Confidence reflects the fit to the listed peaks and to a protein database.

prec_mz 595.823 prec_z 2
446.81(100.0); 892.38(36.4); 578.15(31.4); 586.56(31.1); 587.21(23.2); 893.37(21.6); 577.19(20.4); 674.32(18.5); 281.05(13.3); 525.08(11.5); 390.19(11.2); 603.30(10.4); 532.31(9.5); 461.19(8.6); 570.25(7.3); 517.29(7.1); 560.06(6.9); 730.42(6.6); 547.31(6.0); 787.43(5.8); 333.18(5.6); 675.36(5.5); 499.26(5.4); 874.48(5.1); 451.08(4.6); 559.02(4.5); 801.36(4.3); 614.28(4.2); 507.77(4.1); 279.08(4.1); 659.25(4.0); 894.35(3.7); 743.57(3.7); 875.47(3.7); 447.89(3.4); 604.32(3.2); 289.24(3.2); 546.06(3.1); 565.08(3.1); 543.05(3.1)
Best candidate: GTSASLAAAATAAK (confidence 0.99)
Theoretical neutral mass: 1189.6303 Da | Share of listed intensity explained: 30% | Bond coverage: 7 of 13 | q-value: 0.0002 | Protein match: Uncharacterized protein (CHLRE_03g162150v5, A0A2K3DWH3) | Protein positions: 648-661 | Organism: Chlamydomonas reinhardtii | Observed mass: 1189.631 Da
Peak assignments:
- y3, 289.24
- y4, 390.19
- y5, 461.19
- b6-H2O, 499.26
- b6, 517.29
- y6, 532.31
- b7-H2O, 570.25
- prec-H2O 2+, 586.56
- y7, 603.30
- y7 iso1, 604.32
- b8, 659.25
- y8, 674.32
- y8 iso1, 675.36
- b9, 730.42
- y9, 787.43
- b10, 801.36

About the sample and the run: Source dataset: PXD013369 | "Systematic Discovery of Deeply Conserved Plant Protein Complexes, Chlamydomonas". Sample source (organism): Chlamydomonas reinhardtii. The sample: run type: fraction series; strain: UTEX 2337 (cell wall-less); material: whole cells; extract: nuclear extract (CelLytic PN kit); method: size exclusion fractionation (BioSep-SEC-s4000), Orbitrap Fusion; fraction: 14. The sample was digested using trypsin. Fragments were measured at unit resolution, so match them within 0.5 m/z.